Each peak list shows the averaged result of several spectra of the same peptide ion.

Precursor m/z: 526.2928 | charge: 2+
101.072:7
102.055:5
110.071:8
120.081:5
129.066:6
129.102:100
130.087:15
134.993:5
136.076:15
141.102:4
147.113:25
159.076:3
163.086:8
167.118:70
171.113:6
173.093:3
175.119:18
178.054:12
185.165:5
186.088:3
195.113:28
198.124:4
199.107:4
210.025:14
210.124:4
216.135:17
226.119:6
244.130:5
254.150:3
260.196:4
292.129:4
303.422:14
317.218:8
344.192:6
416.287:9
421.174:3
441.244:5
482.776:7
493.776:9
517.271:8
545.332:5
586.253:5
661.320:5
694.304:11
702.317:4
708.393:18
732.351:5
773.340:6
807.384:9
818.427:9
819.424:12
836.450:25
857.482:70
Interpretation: SKQYEVGLK
Confidence in the match: 0.99
Other candidates: none
PTMs: none; Monoisotopic mass: 1050.5710 Da; Intensity explained: 43%; Backbone bonds with an ion: 8 of 8; Residues the ladder does not order: none
Peak annotations:
101.072:7 (Imm-Q)
102.055:5 (Imm-E)
110.071:8 (?)
120.081:5 (?)
129.066:6 (?)
129.102:100 (y1-H2O)
130.087:15 (y1-NH3)
134.993:5 (?)
136.076:15 (Imm-Y)
141.102:4 (?)
147.113:25 (y1)
159.076:3 (?)
163.086:8 (?)
167.118:70 (?)
171.113:6 (?)
173.093:3 (?)
175.119:18 (?)
178.054:12 (?)
185.165:5 (?)
186.088:3 (?)
195.113:28 (?)
198.124:4 (b2-H2O)
199.107:4 (b2-NH3)
210.025:14 (?)
210.124:4 (?)
216.135:17 (b2)
226.119:6 (?)
244.130:5 (?)
254.150:3 (?)
260.196:4 (y2)
292.129:4 (?)
303.422:14 (?)
317.218:8 (y3)
344.192:6 (b3)
416.287:9 (y4)
421.174:3 (internal QYE)
441.244:5 (?)
482.776:7 (y8++)
493.776:9 (?)
517.271:8 (?)
545.332:5 (y5)
586.253:5 (?)
661.320:5 (?)
694.304:11 (?)
702.317:4 (?)
708.393:18 (y6)
732.351:5 (?)
773.340:6 (?)
807.384:9 (?)
818.427:9 (?)
819.424:12 (y7-NH3)
836.450:25 (y7)
857.482:70 (?)

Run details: This sample is of Escherichia coli origin. Fragmentation by HCD.